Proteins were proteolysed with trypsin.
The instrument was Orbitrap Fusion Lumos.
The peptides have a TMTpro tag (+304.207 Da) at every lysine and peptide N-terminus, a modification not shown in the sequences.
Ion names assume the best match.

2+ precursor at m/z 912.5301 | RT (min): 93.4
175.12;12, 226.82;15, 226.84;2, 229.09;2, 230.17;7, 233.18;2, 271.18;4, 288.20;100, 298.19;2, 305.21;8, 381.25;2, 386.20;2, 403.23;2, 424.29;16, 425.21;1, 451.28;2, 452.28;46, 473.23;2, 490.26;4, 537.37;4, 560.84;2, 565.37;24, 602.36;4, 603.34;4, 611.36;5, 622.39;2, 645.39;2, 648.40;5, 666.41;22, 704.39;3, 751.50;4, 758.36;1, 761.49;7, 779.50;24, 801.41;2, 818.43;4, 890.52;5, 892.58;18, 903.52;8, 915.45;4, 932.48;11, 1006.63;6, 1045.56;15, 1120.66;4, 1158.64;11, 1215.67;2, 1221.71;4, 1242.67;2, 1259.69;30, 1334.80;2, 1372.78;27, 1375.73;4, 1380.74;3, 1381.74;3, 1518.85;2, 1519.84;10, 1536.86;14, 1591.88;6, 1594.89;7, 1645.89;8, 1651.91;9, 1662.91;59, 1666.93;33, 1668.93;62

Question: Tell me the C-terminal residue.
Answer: Arginine (R)

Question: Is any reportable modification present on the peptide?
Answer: No, nothing to report.

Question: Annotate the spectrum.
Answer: {"175.12": "y1", "229.09": "internal-NN", "271.18": "y2-NH3", "288.20": "y2", "305.21": "tag ion", "386.20": "y3-NH3", "403.23": "y3", "424.29": "a1", "452.28": "b1", "473.23": "y4-NH3", "490.26": "y4", "537.37": "a2", "565.37": "b2", "603.34": "y5", "648.40": "b3-H2O", "666.41": "b3", "704.39": "y6", "751.50": "a4", "761.49": "b4-H2O", "779.50": "b4", "801.41": "y7-NH3", "818.43": "y7", "892.58": "b5", "903.52": "precursor-H2O²⁺", "915.45": "y8-NH3", "932.48": "y8", "1006.63": "b6", "1045.56": "y9", "1120.66": "b7", "1158.64": "y10", "1221.71": "b8", "1242.67": "y11-NH3", "1259.69": "y11", "1334.80": "b9", "1372.78": "y12", "1518.85": "b11-H2O", "1536.86": "b11"}

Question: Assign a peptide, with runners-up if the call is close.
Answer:
1. FITIINNTLSDIR: 99%

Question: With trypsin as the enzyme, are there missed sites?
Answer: No missed cleavages.

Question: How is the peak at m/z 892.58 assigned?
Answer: m/z 892.58 is b5: the first 5 residues (FITII), charge 1+.

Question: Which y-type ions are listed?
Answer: y1, y2, y3, y4, y5, y6, y7, y8, y9, y10, y11 and y12.

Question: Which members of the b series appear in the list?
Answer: b1, b2, b3, b4, b5, b6, b7, b8, b9 and b11.